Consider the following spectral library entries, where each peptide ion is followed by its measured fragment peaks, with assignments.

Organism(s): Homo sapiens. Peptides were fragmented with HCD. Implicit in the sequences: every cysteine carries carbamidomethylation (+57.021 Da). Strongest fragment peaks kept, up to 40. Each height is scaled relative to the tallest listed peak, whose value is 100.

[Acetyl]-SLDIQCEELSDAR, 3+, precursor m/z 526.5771
101.072 (8%) [Imm-Q]
102.056 (32%) [a1+]
120.081 (26%)
129.066 (6%)
129.103 (14%)
130.050 (15%) [b1+]
136.076 (37%)
144.081 (9%)
147.113 (8%)
157.134 (7%)
173.129 (24%) [internal-LS-CO]
175.120 (27%) [y1+]
185.128 (7%)
187.108 (15%)
201.088 (6%)
201.124 (62%) [internal-LS]
225.124 (29%) [b2-H2O+]
229.118 (39%) [internal-LD]
243.134 (7%) [b2+]
246.157 (100%) [y2+]
272.070 (6%)
288.201 (6%)
295.159 (6%)
300.157 (6%)
340.150 (8%) [b3-H2O+]
358.161 (29%) [b3+]
361.184 (16%) [y3+]
401.115 (7%) [internal-CEE-H2O]
419.123 (6%) [internal-CEE]
448.217 (54%) [y4+]
471.245 (16%) [b4+]
545.236 (29%) [y9-H2O++]
561.303 (49%) [y5+]
573.312 (6%)
589.310 (18%)
590.304 (6%)
690.340 (22%) [y6+]
819.382 (15%) [y7+]
979.414 (34%) [y8+]
1605.326 (6%)
Match probability: 0.99

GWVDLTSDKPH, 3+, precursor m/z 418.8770
110.072 (10%) [Imm-H]
129.103 (14%)
130.066 (7%)
132.082 (67%)
149.024 (12%)
156.078 (21%) [y1+]
159.093 (11%) [Imm-W]
169.077 (9%)
169.098 (14%)
170.061 (11%)
171.093 (10%)
187.088 (52%)
187.108 (11%) [internal-VD-CO]
187.145 (8%) [internal-LT-CO]
198.104 (5%)
199.088 (23%)
201.125 (41%) [internal-DL-CO]
215.104 (23%) [internal-VD]
215.139 (10%) [internal-LT]
216.115 (100%) [a2+]
226.099 (6%) [b2-H2O+]
226.120 (9%)
229.120 (10%) [internal-DL]
235.120 (36%) [y2-H2O+]
244.109 (67%) [b2+]
244.131 (7%) [internal-DK]
253.131 (56%) [y2+]
284.162 (5%)
312.157 (5%) [internal-DLT-H2O]
313.152 (6%)
328.188 (6%) [internal-VDL]
330.167 (5%) [internal-DLT]
342.671 (8%) [y6++]
381.228 (16%) [y3+]
432.212 (7%) [internal-TSDK]
496.256 (14%) [y4+]
583.287 (52%) [y5+]
684.335 (57%) [y6+]
797.420 (12%) [y7+]
912.448 (8%) [y8+]
Match probability: 0.99